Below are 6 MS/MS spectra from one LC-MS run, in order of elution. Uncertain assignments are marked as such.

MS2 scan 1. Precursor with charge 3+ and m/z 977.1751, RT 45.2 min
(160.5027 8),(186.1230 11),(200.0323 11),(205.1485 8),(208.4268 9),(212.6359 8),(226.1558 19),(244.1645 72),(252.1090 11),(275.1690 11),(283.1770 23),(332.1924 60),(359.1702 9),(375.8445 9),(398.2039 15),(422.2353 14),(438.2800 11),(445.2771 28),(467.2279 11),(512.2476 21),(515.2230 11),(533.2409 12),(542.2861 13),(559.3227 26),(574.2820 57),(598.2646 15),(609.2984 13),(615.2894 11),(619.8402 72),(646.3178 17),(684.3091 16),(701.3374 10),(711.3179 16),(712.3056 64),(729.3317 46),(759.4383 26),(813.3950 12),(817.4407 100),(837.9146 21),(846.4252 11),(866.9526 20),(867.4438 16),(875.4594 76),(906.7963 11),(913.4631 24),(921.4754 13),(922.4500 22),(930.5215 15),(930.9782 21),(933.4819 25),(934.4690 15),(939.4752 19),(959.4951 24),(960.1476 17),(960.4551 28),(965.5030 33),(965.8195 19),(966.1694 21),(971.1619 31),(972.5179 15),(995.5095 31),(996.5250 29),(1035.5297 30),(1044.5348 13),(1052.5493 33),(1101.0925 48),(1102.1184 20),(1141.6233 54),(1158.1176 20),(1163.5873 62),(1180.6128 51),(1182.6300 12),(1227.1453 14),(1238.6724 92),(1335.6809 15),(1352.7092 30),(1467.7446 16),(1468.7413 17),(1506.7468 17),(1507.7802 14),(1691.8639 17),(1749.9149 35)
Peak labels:
244.1645: y2 +PK
817.4407: y8
930.5215: y9 +I
1141.6233: y11 +PN
1238.6724: y12 +P
619.8402: y12^2
1352.7092: y13 +N
1467.7446: y14 +D
1749.9149: y17 +PGK
875.4594: y17^2
1101.0925: y21^2
1158.1176: y22^2 +N
615.2894: b5
729.3317: b6 +N
939.4752: b8 +PL
1052.5493: b9 +L
1180.6128: b10 +Q
1691.8639: b15
846.4252: b15^2
226.1558: y2-H2O
1335.6809: y13-NH3
866.9526: y17-NH3^2
930.9782: y18-NH3^2
359.1702: b3-H2O
598.2646: b5-NH3
711.3179: b6-H2O
712.3056: b6-NH3
922.4500: b8-NH3
1035.5297: b9-NH3
1163.5873: b10-NH3
837.9146: b15-NH3^2
934.4690: b17-H2O^2
701.3374: a6
971.1619: precursor-H2O^3
186.1230: GK internal
252.1090: HN internal
283.1770: PGK internal
398.2039: PGKD internal
512.2476: PGKDN internal
574.2820: PSSSSK internal
609.2984: PGKDNP internal
1468.7413: y14 13C
Sequences that fit:
1. QTFTHNPLLQPGKDNPPNIPSSSSKPK: probable

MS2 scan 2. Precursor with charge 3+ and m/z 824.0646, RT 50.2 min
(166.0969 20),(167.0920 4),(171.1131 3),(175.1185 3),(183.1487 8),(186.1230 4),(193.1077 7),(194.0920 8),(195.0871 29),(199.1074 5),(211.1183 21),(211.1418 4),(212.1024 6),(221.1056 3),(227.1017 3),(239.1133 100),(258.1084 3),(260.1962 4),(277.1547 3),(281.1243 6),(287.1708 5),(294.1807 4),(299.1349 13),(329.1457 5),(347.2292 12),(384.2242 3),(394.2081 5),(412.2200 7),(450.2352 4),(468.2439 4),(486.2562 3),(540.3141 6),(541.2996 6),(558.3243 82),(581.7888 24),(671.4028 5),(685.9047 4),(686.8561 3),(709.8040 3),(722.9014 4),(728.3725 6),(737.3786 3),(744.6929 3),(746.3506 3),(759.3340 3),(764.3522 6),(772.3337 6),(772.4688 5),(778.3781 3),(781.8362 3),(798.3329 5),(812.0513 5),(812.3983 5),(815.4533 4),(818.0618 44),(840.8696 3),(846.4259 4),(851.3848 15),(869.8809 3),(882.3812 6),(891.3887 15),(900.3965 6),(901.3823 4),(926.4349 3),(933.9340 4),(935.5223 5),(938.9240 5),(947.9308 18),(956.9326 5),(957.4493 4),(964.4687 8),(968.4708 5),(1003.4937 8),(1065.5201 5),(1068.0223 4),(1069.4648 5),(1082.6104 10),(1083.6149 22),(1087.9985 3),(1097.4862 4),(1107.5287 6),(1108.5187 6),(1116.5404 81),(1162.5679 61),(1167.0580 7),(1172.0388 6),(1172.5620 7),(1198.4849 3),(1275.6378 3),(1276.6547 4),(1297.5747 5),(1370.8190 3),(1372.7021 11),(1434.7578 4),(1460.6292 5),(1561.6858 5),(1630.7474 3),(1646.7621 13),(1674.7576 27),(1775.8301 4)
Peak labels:
260.1962: y2 +LK
347.2292: y3 +S
558.3243: y5 +PN
671.4028: y6 +I
772.4688: y7 +T
935.5223: y8 +Y
1434.7578: y12
846.4259: y15^2 +AAD
1003.4937: y18^2 +GQE
1068.0223: y19^2 +E
1116.5404: y20^2 +P
744.6929: y20^3
1167.0580: y21^2 +T
778.3781: y21^3
239.1133: b2 +HT
900.3965: b16^2
956.9326: b17^2 +I
540.3141: y5-H2O
541.2996: y5-NH3
1107.5287: y20-H2O^2
221.1056: b2-H2O
709.8040: b13-H2O^2
759.3340: b14-H2O^2
840.8696: b15-H2O^2
891.3887: b16-H2O^2
947.9308: b17-H2O^2
1097.4862: b20-NH3^2
211.1183: a2
818.0618: precursor-H2O^3
171.1131: TP-CO internal
183.1487: IP-CO internal
199.1074: TP internal
211.1418: IP internal
212.1024: PN internal
227.1017: PE internal
258.1084: QE internal
281.1243: PNS-H2O internal
299.1349: PNS internal
329.1457: QEA internal
412.2200: IPNS internal
Sequences that fit:
1. HTPEGQEAADRDEVYTIPNSLK: secure

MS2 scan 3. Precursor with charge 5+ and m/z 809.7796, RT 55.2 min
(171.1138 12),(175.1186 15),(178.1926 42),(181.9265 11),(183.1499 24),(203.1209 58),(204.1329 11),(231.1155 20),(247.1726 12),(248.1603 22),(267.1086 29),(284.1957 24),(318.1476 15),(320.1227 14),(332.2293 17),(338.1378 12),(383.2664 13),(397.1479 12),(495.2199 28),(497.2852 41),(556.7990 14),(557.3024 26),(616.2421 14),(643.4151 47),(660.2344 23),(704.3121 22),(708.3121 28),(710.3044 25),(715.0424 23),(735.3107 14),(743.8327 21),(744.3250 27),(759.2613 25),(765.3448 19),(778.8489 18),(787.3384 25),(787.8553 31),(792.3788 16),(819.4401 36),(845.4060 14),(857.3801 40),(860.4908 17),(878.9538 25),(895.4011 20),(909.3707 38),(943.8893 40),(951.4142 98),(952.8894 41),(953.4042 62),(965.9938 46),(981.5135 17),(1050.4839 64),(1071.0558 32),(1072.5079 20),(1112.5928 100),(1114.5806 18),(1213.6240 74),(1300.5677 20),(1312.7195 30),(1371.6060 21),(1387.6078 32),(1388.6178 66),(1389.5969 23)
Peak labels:
332.2293: y3 +GKK
643.4151: y6 +PTL
1112.5928: y10
556.7990: y10^2
1213.6240: y11 +T
1312.7195: y12 +V
878.9538: y17^2
965.9938: y19^2 +SS
1071.0558: y21^2 +PL
1114.5806: y22^2 +S
267.1086: b2 +HE
495.2199: b4 +EV
710.3044: b6 +SQ
857.3801: b7 +F
1300.5677: b11
708.3121: b12^2 +D
743.8327: b13^2 +A
787.3384: b14^2 +S
909.3707: b16^2 +ED
952.8894: b17^2 +S
735.3107: b13-NH3^2
943.8893: b17-H2O^2
171.1138: AV internal
Sequences that fit:
1. HEEVSQFKEEGDASEDSPLSSASSQAVTPDEQPTLGKK: probable

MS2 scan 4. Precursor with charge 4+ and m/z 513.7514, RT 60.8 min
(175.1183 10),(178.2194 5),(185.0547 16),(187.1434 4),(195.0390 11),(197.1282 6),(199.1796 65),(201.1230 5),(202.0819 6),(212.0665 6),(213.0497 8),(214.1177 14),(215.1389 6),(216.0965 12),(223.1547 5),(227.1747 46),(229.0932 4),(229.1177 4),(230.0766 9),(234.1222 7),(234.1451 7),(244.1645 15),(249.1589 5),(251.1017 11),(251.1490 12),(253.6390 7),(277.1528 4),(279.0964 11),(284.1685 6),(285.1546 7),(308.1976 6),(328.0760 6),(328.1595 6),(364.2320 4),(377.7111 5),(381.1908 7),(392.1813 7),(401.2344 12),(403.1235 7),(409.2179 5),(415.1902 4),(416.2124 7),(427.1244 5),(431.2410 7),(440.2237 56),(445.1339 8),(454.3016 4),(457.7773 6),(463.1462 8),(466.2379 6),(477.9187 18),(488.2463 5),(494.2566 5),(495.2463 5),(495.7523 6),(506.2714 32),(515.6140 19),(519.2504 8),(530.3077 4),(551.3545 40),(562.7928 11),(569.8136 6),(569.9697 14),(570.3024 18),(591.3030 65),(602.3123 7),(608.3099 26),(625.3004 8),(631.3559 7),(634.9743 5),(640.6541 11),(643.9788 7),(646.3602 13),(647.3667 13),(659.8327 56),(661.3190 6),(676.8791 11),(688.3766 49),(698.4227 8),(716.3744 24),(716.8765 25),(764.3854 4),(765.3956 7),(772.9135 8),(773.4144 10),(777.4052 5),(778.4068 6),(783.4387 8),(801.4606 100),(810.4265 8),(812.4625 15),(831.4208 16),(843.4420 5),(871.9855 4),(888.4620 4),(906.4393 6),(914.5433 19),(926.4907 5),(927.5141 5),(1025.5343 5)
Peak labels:
175.1183: y1 +R
409.2179: y3 +SF
506.2714: y4 +P
253.6390: y4^2
831.4208: y7 +PPM
416.2124: y7^2
562.7928: y9^2 +HR
591.3030: y10^2 +G
659.8327: y11^2 +H
440.2237: y11^3
716.3744: y12^2 +L
477.9187: y12^3
772.9135: y13^2 +L
515.6140: y13^3
569.9697: y14^3 +Y
608.3099: y15^3 +D
230.0766: b2 +DN
212.0665: b2-H2O
213.0497: b2-NH3
328.0760: b3-NH3
202.0819: a2
364.2320: LLH internal
392.1813: DYL internal
488.2463: HGHR internal
570.3024: y14^3 13C
716.8765: y12^2 13C
773.4144: y13^2 13C
Sequences that fit:
1. DNDYLLHGHRPPMPSFR: secure

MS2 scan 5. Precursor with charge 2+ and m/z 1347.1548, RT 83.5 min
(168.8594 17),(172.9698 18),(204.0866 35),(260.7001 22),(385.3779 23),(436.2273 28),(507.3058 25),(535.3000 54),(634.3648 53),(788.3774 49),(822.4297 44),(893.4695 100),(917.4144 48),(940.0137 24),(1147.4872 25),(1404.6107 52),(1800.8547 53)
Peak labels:
788.3774: y8
917.4144: y9 +E
1147.4872: y11 +DD
1404.6107: y14 +GSL
1800.8547: y18
436.2273: b4
535.3000: b5 +V
634.3648: b6 +V
822.4297: b8 +GM
893.4695: b9 +A
507.3058: a5
Sequences that fit:
1. LGQHVVGMAPLSVGSLDDEPGGEAETK: probable

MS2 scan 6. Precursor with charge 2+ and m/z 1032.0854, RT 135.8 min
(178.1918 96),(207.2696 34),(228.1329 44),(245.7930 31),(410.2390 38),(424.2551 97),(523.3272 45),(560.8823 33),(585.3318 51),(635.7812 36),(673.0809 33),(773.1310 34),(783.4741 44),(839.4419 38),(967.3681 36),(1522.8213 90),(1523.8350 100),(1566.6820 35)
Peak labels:
585.3318: y7
783.4741: y9 +VV
1522.8213: y16
228.1329: b2 +IN
424.2551: b4-H2O
523.3272: b5-H2O
1523.8350: y16 13C
Sequences that fit:
1. INLTVPQGC[Carbamidomethyl]LLAVVGPVGAGK: uncertain

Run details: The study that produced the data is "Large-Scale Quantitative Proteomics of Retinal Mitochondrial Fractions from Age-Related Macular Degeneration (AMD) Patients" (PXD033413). Origin (species): Homo sapiens. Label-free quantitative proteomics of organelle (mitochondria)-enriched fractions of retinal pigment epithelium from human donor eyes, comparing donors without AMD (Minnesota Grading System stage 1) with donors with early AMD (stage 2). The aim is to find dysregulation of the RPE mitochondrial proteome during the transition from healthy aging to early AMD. The sample: material: retinal pigment epithelium, organelle-enriched fraction; clinical group: no AMD (Minnesota Grading System stage 1). Proteins were digested with trypsin. Acquisition instrument: Orbitrap Fusion Lumos.